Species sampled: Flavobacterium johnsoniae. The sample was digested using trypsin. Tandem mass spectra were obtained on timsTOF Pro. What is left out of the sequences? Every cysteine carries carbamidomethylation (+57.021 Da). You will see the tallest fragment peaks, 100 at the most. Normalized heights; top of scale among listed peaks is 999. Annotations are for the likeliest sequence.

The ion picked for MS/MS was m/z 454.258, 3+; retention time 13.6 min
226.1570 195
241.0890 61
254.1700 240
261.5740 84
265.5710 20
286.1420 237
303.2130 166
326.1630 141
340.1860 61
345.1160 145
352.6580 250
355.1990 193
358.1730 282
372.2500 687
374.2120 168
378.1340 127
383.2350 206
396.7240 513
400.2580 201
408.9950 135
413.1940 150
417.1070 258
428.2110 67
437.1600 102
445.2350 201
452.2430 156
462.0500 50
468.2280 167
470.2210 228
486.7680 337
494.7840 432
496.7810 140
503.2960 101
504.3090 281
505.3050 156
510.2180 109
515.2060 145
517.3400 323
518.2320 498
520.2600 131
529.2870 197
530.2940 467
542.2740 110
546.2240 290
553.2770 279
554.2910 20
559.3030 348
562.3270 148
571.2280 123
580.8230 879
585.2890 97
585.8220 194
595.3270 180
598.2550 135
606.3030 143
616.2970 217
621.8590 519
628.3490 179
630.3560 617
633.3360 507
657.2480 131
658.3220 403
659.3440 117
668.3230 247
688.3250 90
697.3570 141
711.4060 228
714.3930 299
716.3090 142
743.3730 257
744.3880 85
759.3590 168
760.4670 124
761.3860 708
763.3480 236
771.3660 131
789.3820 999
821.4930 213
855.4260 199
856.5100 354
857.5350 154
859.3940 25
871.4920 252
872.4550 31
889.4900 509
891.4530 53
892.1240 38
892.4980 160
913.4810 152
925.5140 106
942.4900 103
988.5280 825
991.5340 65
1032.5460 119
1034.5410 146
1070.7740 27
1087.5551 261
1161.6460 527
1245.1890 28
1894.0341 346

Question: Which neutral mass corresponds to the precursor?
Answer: 1359.752 Da, from (m/z − 1.00728) × 3.

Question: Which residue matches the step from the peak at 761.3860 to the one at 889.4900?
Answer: Observed difference: 128.1040. Matching residue: lysine (K). Residue mass: 128.0950.

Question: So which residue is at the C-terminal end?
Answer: Lysine, K.

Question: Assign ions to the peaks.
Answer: {"y4+": 503.30, "y6+ +EE": 761.39, "y7+ +K": 889.49, "y8++ +V": 494.78, "y9++ +A": 530.29, "y10++ +T": 580.82, "y11++ +V": 630.36, "y6-H2O+": 743.37, "y7-NH3+": 872.46, "b4-H2O+": 355.20, "b7-H2O+": 711.41}

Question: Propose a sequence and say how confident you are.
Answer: TVTAVKEEMPKK [99%]

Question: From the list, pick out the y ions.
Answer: y4, y6, y7, y8, y9, y10 and y11.

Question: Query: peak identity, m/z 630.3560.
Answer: Ion y11++ is the peak at m/z 630.3560: the last 11 residues (VTAVKEEMPKK), charge 2+.

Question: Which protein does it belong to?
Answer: Multicopper oxidase, type 3 (Fjoh_3078, A5FFC4), residues 81 to 92.